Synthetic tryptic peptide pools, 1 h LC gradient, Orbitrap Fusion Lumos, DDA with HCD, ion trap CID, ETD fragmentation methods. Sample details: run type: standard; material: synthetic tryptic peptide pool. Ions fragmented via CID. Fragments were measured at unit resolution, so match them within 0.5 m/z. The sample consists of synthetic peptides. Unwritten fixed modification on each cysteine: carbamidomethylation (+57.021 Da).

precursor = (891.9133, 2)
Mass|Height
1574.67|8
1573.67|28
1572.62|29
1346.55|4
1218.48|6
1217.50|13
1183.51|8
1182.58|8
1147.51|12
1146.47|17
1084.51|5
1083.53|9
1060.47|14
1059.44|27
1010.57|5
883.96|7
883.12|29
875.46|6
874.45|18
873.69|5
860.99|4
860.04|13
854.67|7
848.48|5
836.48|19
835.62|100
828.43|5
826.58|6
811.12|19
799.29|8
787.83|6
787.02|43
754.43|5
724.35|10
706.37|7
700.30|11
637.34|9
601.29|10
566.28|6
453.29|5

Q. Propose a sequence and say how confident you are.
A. LPPEEASPYVVDHGESG (confidence 99%)

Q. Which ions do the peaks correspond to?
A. 601.29 -> y6, 700.30 -> y7, 799.29 -> y8, 1059.44 -> y10, 1146.47 -> y11, 1217.50 -> y12, 1346.55 -> y13, 1572.62 -> y15, 787.02 -> y15^2+, 835.62 -> y16^2+, 566.28 -> b5, 637.34 -> b6, 724.35 -> b7, 1083.53 -> b10, 1182.58 -> b11, 811.12 -> b15^2+, 826.58 -> y16-H2O^2+, 706.37 -> b7-H2O, 883.12 -> precursor-H2O^2+, 1060.47 -> y10 isotope, 1084.51 -> b10 isotope, 1147.51 -> y11 isotope, 1218.48 -> y12 isotope, 1573.67 -> y15 isotope

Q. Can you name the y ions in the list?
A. y6, y7, y8, y10, y11, y12, y13, y15 and y16.

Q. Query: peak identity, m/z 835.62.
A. What appears at m/z 835.62 is y16^2+, namely the last 16 residues (PPEEASPYVVDHGESG), charge 2+.

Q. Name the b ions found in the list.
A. b5, b6, b7, b10, b11 and b15.